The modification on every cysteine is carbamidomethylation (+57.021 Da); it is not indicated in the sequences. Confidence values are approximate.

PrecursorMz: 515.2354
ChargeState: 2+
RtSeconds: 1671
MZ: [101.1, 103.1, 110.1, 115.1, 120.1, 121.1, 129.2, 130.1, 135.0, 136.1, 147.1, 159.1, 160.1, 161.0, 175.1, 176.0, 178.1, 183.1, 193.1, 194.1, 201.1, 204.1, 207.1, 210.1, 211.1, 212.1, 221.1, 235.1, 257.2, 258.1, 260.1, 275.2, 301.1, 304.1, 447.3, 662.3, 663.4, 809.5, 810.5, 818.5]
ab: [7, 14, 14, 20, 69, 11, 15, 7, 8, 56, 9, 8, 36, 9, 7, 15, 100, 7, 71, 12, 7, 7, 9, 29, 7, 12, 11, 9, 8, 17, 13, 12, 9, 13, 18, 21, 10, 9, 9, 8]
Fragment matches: 147.1 = y1+, 275.2 = y2+, 447.3 = y4+, 662.3 = y6+, 809.5 = y7+, 221.1 = b2+, 129.2 = y1-H2O+, 257.2 = y2-H2O+, 258.1 = y2-NH3+, 204.1 = b2-NH3+, 193.1 = a2+, 120.1 = F immonium, 136.1 = Y immonium, 663.4 = y6+ iso1
Shortlist:
* GYFSQGDQK 0.99
Formula: C45H64N12O16; Monoisotopic mass: 1028.4563 Da; Precursor error: -0.1 ppm; Bonds covered: 5 of 8; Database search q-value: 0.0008; Observed mass: 1028.456 Da; Order not fixed by the main ion series: G1-Y2, S4-Q5, G6-D7

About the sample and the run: Proteins were subjected to digestion with trypsin. The method of fragmentation was HCD. Low-resolution MS/MS; allow 0.5 m/z on fragment masses.